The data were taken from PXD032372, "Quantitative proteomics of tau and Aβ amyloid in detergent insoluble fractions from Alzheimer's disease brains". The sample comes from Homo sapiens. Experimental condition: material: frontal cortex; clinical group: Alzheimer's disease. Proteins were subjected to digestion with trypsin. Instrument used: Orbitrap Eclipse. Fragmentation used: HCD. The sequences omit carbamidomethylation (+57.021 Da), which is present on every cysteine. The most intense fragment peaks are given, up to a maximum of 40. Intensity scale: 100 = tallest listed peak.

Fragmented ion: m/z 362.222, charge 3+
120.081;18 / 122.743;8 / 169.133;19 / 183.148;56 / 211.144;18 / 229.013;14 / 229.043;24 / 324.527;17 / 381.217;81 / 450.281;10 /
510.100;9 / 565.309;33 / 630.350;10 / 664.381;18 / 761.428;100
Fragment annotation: y3 at 450.281; y4 at 565.309; y5 at 664.381; y6 at 761.428; y6 2+ at 381.217; y8 3+ at 324.527; b2 at 211.144; a2 at 183.148; imm. F at 120.081
Call: LPIPVDKFR
ID confidence: 99%
Formula: C52H85N13O12; Intensity explained: 80%; Backbone bonds with an ion: 6 of 8; Protein match: Dedicator of cytokinesis protein 4 (DOCK4, Q8N1I0); Position in protein: 473-481; Order taken from the database: K7-R9